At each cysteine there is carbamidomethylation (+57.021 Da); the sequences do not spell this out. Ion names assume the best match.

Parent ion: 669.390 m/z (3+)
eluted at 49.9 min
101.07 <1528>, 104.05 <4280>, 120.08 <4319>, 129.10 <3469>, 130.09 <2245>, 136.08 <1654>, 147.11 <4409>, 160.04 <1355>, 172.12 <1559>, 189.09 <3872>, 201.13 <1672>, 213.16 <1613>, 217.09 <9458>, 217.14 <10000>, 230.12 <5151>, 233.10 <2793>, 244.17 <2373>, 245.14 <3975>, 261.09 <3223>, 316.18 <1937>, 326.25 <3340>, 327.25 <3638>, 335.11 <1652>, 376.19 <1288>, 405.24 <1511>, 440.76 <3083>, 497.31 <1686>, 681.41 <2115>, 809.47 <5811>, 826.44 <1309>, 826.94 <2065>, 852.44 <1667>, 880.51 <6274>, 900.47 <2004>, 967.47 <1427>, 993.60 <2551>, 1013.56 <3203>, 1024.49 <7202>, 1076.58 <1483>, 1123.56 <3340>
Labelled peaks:
m/z 104.05: imm(M)
m/z 129.10: y(1)-H2O
m/z 130.09: y(1)-NH3
m/z 147.11: y(1)
m/z 217.14: a(2)
m/z 245.14: b(2)
m/z 316.18: b(3)
m/z 405.24: y(8) 2+
m/z 440.76: y(9) 2+
m/z 497.31: y(10) 2+
m/z 681.41: y(6)
m/z 809.47: y(8)
m/z 880.51: y(9)
m/z 900.47: b(9)
m/z 993.60: y(10)
m/z 1013.56: b(10)
Sequences that fit:
#1 MLAANKVDGIIAGAHNLGIK (probable)
Molecular formula: C88H152N26O25S | Share of listed intensity explained: 46% | Bonds covered: 8 of 19 | Order taken from the database: M1-L2, A4-G9, G13-A14, H15-I19
Probably mixed in: SEVGDDMFQLAK (2+), giving b(2) 217.09, y(7) 852.44, y(8) 967.47, y(9) 1024.49, y(10) 1123.56

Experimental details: Digest: trypsin. MS/MS on Q Exactive HF-X, fragmentation by HCD.